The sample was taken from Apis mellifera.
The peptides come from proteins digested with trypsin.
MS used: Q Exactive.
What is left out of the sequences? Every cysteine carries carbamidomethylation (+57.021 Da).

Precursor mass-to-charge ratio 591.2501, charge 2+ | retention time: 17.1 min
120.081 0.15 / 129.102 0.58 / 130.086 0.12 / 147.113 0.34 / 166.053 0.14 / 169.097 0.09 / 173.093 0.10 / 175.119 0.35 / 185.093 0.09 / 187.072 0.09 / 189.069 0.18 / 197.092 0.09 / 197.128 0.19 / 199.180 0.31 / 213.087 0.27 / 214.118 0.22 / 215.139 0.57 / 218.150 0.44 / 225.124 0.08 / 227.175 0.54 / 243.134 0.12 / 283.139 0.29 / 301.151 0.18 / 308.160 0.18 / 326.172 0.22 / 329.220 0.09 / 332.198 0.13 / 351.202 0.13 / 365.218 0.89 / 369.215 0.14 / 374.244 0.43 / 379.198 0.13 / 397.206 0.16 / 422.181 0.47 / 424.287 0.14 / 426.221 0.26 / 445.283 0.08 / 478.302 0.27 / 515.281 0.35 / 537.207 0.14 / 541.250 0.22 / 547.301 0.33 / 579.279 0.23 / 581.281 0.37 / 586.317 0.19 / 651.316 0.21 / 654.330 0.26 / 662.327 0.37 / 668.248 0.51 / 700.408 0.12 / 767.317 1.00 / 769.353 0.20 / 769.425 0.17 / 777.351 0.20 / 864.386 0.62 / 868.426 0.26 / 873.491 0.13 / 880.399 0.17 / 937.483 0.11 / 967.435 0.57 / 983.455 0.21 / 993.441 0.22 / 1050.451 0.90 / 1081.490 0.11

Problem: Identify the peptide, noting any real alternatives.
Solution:
* MGESDDCLVR	0.99

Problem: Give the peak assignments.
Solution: 1050.451 [y9]; 864.386 [y7]; 662.327 [y5]; 175.119 [y1]; 547.301 [y4]; 777.351 [y6]; 189.069 [b2]
Probable second peptide in the scan: VPDVDIDGHGR/2 at m/z 590.29, with 197.128 [b2]; 426.221 [y4]; 541.250 [y5]; 654.330 [y6]; 769.353 [y7]; 868.426 [y8]; 983.455 [y9]